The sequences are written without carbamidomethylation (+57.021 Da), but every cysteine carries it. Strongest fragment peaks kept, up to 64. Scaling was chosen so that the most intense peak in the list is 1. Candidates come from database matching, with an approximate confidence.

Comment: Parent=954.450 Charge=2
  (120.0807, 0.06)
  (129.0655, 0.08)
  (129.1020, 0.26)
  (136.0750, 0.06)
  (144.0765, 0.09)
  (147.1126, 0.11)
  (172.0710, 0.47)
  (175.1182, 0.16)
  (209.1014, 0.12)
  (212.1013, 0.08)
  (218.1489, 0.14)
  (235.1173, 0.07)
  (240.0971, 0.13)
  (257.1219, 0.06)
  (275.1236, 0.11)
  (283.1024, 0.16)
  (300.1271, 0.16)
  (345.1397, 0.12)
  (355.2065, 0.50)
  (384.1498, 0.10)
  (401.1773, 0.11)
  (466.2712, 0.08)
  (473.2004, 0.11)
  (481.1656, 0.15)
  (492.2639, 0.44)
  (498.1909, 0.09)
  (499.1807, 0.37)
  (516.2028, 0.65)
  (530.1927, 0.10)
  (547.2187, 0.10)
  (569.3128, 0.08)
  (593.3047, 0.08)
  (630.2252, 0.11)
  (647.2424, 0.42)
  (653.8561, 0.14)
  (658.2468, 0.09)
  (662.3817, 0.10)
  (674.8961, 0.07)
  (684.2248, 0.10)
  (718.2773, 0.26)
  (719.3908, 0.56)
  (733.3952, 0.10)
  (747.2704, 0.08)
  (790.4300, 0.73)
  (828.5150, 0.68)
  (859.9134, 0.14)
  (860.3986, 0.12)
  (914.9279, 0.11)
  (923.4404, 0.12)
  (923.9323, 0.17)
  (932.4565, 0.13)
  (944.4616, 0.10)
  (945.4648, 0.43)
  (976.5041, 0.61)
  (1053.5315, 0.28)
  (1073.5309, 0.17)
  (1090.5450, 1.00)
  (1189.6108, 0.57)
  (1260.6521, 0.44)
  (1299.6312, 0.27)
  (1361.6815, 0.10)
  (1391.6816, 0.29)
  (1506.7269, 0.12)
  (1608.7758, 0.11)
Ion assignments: 147.1126 (y1+), 218.1489 (y2+), 355.2065 (y3+), 492.2639 (y4+), 719.3908 (y7+), 790.4300 (y8+), 976.5041 (y9+), 1090.5450 (y10+), 1189.6108 (y11+), 1260.6521 (y12+), 1391.6816 (y13+), 1506.7269 (y14+), 172.0710 (b1+), 300.1271 (b2+), 401.1773 (b3+), 516.2028 (b4+), 647.2424 (b5+), 718.2773 (b6+), 129.1020 (y1-H2O+), 1073.5309 (y10-NH3+), 859.9134 (y16-NH3++), 283.1024 (b2-NH3+), 384.1498 (b3-NH3+), 498.1909 (b4-H2O+), 499.1807 (b4-NH3+), 630.2252 (b5-NH3+), 144.0765 (a1+), 129.0655 (internal AG), 209.1014 (internal HA), 275.1236 (internal HH), 345.1397 (internal QTD)
Match: [Carbamyl]-QQTDMAVNWAGGLHHAK picked at isotope +1 (confidence 90%)
Modified residues: carbamylation on the N-terminus | Formula: C81H123N27O25S | Theoretical neutral mass: 1905.8904 Da | Share of listed intensity explained: 67% | Protein: Histone deacetylase 2 (HDAC2, Q92769)

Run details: Species of origin: Homo sapiens. Sample conditions: run type: fraction series; strain: HEK293; material: cells; dose: 1 mg peptide; fraction: 04. Protease for the digest: trypsin. Fragmentation was done with HCD.